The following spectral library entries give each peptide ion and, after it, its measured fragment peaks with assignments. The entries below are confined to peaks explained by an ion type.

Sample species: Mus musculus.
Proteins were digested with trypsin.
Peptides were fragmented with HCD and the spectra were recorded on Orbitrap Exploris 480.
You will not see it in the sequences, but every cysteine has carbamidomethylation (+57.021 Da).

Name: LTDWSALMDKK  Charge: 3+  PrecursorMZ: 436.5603
129.102 69 y1-H2O
130.087 16 y1-NH3
147.113 34 y1
159.091 100 immonium W
187.144 36 a2
197.128 26 b2-H2O
215.139 20 b2
257.197 9 y2-H2O
275.208 63 y2
390.234 33 y3
489.759 10 y8++
521.274 44 y4
634.357 39 y5
705.398 36 y6
792.428 76 y7
978.506 21 y8
Assignment confidence: very high

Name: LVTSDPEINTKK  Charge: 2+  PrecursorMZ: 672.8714
129.102 15 y1-H2O
130.086 4 y1-NH3
147.113 8 y1
161.092 5 TS-CO internal
171.076 6 TS-H2O internal
173.128 3 VT-CO internal
185.165 94 a2
189.087 4 TS internal
201.123 6 VT internal
203.065 3 SD internal
213.159 46 b2
216.098 2 NT internal
227.102 8 PE internal
230.150 3 TK internal
275.207 3 y2
286.103 10 TSD-H2O internal
304.114 10 TSD internal
314.208 7 b3
340.187 6 PEI internal
344.193 2 NTK internal
376.256 5 y3
403.182 2 VTSD internal
415.243 20 y7++
454.228 6 PEIN internal
472.755 5 y8++
490.299 15 y4
498.256 4 b5-H2O
516.270 5 b5
555.278 5 PEINT internal
566.797 8 y10++
603.382 11 y5
616.331 3 y11++
683.372 8 PEINTK internal
732.423 4 y6
811.466 5 y7-H2O
812.455 6 y7-NH3
829.477 100 y7
944.504 15 y8
1031.535 22 y9
1114.574 5 y10-H2O
1115.561 4 y10-NH3
1132.584 58 y10
1231.647 3 y11
Assignment confidence: very high

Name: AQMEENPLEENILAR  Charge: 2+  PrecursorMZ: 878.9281
158.091 3 y1-NH3
175.119 25 y1
183.076 13 b2-NH3
200.103 45 b2
233.094 4 ME-CO internal
244.092 3 EN internal
246.154 8 y2
259.092 5 EE internal
261.091 15 ME internal
331.142 9 b3
359.240 9 y3
372.121 4 MEE-H2O internal
390.133 9 MEE internal
460.182 5 b4
504.172 5 MEEN internal
527.799 5 y9++
586.367 10 y5
715.412 17 y6
834.407 3 y14-H2O++
844.454 19 y7
957.535 10 y8
1037.564 4 y9-NH3
1054.589 100 y9
1151.599 4 y10-NH3
1168.630 32 y10
1279.662 4 y11-H2O
1280.668 5 y11-H2O isotope
1297.676 21 y11
1426.717 16 y12
1557.757 15 y13
Assignment confidence: very high